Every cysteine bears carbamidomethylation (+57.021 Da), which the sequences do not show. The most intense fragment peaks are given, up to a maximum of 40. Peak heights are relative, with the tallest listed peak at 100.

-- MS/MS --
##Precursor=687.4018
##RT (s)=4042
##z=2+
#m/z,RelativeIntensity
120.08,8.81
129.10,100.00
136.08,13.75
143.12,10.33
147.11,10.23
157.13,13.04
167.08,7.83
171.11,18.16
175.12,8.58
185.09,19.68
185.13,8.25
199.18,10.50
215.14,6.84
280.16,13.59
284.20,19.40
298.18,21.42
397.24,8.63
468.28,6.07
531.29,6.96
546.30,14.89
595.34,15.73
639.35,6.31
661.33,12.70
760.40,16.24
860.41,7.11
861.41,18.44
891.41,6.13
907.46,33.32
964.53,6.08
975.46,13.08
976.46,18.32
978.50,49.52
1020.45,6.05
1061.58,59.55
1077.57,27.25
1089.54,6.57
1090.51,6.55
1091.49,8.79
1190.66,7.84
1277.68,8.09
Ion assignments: 120.08 (imm(F)); 129.10 (y(1)-H2O); 147.11 (y(1)); 157.13 (a(2)); 185.13 (b(2)); 531.29 (y(10)^2); 595.34 (y(11)^2); 964.53 (y(9)); 1061.58 (y(10))
Best match: AIKPFGGINVVMK
Posterior probability: 90%
Formula: C64H108N16O15S; Monoisotopic mass: 1372.7901 Da; Mass error: -0.7 ppm; Explained intensity: 35%; Cleavages seen: 4 of 12; Protein: Formate acetyltransferase (pflB, A0A412PH11)

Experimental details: Digestion: trypsin. Instrument: Orbitrap Exploris 480, HCD.